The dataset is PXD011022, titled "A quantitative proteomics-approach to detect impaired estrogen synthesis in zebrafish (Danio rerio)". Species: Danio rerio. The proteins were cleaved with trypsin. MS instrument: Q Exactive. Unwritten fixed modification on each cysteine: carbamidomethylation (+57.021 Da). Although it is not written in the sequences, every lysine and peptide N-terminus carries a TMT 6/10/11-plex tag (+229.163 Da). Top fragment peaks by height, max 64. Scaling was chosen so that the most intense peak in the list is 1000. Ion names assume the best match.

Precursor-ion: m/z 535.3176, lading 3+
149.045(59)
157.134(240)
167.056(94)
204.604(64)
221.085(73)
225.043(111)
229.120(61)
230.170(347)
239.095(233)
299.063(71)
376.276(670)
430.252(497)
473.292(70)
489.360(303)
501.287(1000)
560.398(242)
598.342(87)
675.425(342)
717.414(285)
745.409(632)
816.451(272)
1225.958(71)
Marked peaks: y1 +K at 376.276, y2 +I at 489.360, y3 +A at 560.398, y4 +D at 675.425, b2 +AE at 430.252, b3 +A at 501.287, b4 +P at 598.342, b5 +F at 745.409, b6 +A at 816.451, a3 at 473.292, a5 at 717.414, int ID at 229.120, tag ion at 230.170
ID: AEAPFAIDAIK
Conf.: 0.99
Mods: only the fixed ones | Molecular formula: C69[13C]8H124N14[15N]2O20 | Theoretical neutral mass: 1602.9387 Da | Error: -4.8 ppm | Matched intensity: 83% | Bonds covered: 9 of 10 | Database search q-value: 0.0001 | Source protein: Organic solute transporter subunit alpha (slc51a, Q66I08) | Protein positions: 15-25 | Taxon: Danio rerio | Residues whose order the peaks leave open: A1-E2